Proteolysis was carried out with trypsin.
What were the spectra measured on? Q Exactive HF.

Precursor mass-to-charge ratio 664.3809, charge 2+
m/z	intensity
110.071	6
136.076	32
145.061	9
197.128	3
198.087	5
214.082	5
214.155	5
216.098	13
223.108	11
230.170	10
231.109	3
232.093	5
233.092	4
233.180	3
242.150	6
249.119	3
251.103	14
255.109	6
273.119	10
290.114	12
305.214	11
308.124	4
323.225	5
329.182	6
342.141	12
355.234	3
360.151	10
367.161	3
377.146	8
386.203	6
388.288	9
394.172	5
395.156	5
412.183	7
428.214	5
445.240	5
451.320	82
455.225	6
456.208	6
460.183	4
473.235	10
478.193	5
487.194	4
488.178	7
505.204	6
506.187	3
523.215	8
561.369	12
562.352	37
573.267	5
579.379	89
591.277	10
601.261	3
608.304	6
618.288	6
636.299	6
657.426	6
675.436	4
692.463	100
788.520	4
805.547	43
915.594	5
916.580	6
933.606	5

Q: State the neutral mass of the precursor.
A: 1326.747 Da, where the mass equals 2 times (m/z − 1.00728).

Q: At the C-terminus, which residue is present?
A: Lysine [K].

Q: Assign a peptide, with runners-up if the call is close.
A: YSGSQLLQK[+304.2071]
Assignment confidence: 99%

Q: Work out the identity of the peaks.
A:
| m/z | ion |
|---|---|
| 136.076 | Imm-Y |
| 145.061 | internal SG |
| 198.087 | internal SQ-H2O |
| 214.082 | internal SGS-H2O |
| 214.155 | internal QL-CO |
| 216.098 | internal SQ |
| 223.108 | a2+ |
| 232.093 | internal SGS |
| 233.092 | b2-H2O+ |
| 242.150 | internal QL |
| 251.103 | b2+ |
| 255.109 | internal GSQ-H2O |
| 273.119 | internal GSQ |
| 290.114 | b3-H2O+ |
| 305.214 | tag ion |
| 308.124 | b3+ |
| 329.182 | internal SQL |
| 355.234 | internal QLL |
| 360.151 | internal SGSQ |
| 367.161 | a4+ |
| 377.146 | b4-H2O+ |
| 386.203 | internal GSQL |
| 395.156 | b4+ |
| 451.320 | y1+ |
| 505.204 | b5-H2O+ |
| 506.187 | b5-NH3+ |
| 523.215 | b5+ |
| 561.369 | y2-H2O+ |
| 562.352 | y2-NH3+ |
| 579.379 | y2+ |
| 608.304 | a6+ |
| 618.288 | b6-H2O+ |
| 636.299 | b6+ |
| 675.436 | y3-NH3+ |
| 692.463 | y3+ |
| 788.520 | y4-NH3+ |
| 805.547 | y4+ |
| 916.580 | y5-NH3+ |
| 933.606 | y5+ |

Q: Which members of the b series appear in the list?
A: b2, b3, b4, b5 and b6.

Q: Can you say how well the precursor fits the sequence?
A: The theoretical m/z is 664.3807, which gives an error of +0.3 ppm.

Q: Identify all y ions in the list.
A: y1, y2, y3, y4 and y5.